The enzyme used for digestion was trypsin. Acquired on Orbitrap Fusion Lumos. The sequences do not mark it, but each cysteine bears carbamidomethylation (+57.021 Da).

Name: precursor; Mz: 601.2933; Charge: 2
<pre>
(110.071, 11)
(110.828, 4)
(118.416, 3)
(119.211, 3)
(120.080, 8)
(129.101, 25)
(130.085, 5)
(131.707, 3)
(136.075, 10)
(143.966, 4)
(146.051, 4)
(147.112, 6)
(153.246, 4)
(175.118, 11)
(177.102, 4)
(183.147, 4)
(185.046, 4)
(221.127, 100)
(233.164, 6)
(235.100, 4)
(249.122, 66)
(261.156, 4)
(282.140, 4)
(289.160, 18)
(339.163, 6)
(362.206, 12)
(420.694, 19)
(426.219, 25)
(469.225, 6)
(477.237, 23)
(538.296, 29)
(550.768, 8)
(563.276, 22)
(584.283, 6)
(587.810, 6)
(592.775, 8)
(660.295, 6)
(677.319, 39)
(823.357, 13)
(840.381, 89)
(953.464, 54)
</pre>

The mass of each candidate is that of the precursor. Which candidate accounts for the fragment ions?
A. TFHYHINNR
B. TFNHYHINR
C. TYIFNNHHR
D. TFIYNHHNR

Choice D, TFIYNHHNR. Totals of matched b and y ions: 6 for A, 6 for B, 6 for C and 14 for D.

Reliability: high, 99%
Peak assignments: 175.118 y1, 289.160 y2, 426.219 y3, 563.276 y4, 282.140 y4^2, 677.319 y5, 339.163 y5^2, 840.381 y6, 420.694 y6^2, 953.464 y7, 477.237 y7^2, 550.768 y8^2, 249.122 b2, 362.206 b3, 660.295 y5-17, 823.357 y6-17, 221.127 a2, 592.775 precursor-17^2, 233.164 int(FI-28), 261.156 int(FI), 110.071 immonium H, 120.080 immonium F, 136.075 immonium Y